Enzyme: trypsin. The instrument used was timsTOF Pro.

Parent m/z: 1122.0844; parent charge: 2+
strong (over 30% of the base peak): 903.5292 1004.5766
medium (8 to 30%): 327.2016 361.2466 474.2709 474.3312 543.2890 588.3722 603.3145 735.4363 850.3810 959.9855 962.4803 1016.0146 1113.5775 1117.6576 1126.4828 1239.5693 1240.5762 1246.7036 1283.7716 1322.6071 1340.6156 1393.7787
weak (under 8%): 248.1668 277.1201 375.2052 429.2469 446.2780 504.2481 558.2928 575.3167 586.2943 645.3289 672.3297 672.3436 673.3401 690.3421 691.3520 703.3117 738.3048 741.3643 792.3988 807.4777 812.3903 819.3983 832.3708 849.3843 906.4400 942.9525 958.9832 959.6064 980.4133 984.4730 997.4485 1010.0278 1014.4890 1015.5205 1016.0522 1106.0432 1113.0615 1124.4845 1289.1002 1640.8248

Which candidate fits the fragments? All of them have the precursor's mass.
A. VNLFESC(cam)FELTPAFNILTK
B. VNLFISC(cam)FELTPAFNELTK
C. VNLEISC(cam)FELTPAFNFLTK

Candidate A, VNLFESC(cam)FELTPAFNILTK.

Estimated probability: 0.99
Labelled peaks:
mz,ion
277.1201,internal-FE
327.2016,b3
361.2466,y3
375.2052,internal-NLF
446.2780,a4
474.2709,b4
474.3312,y4
504.2481,internal-NLFE
543.2890,internal-PAFNI
575.3167,a5
586.2943,b5-17
588.3722,y5
603.3145,b5
672.3297,b6-18
690.3421,b6
735.4363,y6
832.3708,b7-18
850.3810,b7
903.5292,y8
958.9832,y16^2
980.4133,b8-17
997.4485,b8
1004.5766,y9
1015.5205,y17^2
1016.0146,y17^2 13C
1113.0615,parent-18^2
1113.5775,parent-17^2
1117.6576,y10
1126.4828,b9
1239.5693,b10
1240.5762,b10 13C
1246.7036,y11
1322.6071,b11-18
1340.6156,b11
1393.7787,y12
1640.8248,y14